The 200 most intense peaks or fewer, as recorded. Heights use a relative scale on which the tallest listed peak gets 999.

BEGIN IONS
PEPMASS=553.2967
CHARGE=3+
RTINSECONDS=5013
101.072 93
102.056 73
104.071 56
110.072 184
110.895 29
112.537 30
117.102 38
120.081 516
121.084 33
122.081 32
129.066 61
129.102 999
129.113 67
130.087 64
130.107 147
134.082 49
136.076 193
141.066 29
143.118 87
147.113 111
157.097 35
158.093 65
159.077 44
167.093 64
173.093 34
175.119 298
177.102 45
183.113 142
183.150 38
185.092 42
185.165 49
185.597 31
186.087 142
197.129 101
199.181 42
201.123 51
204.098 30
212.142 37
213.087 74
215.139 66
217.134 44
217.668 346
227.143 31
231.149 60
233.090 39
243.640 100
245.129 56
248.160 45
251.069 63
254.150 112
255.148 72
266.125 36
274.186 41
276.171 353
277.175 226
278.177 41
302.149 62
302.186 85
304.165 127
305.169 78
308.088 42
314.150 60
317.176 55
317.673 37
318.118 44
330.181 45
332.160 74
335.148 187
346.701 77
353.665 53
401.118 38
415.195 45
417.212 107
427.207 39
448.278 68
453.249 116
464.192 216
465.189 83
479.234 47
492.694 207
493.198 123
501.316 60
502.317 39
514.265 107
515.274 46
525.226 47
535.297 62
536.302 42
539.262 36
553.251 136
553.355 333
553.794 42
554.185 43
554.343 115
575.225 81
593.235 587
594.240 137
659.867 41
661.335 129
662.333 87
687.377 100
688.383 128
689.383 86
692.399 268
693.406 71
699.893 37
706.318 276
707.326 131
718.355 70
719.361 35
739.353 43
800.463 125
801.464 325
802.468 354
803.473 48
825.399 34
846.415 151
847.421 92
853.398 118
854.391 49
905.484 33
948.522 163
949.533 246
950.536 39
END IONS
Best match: (+57.02)-VC(+57.02)AHITNIPFSITK
Est. probability: 0.40
Alternatives: VC(+57.02)AH(+57.02)ITNIPFSITK [0.35]; none of these [0.25]
Positional isomers that this scan does not fully resolve.
Measured neutral mass: 1656.868 Da
Peak labels, taking the likeliest candidate:
110.07 imm H
120.08 imm F
121.08 imm F isotope
129.10 a1
130.09 y1-NH3
130.11 a1 isotope
147.11 y1
157.10 b1
248.16 y2
314.15 int. PFS-H2O
332.16 int. PFS
346.70 y6²⁺
427.21 b7²⁺
448.28 y4
525.23 b4
692.40 y6
693.41 y6 isotope
739.35 b6
825.40 a7
853.40 b7

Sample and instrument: Sample: Homo sapiens. The sample: material: CD4+ T helper cells (TH0 culture); treatment: UV crosslinking; extract: oligo-dT RNA interactome capture eluate, RNase treated. The digest was prepared with trypsin. Data were collected with HCD fragmentation on Q Exactive HF.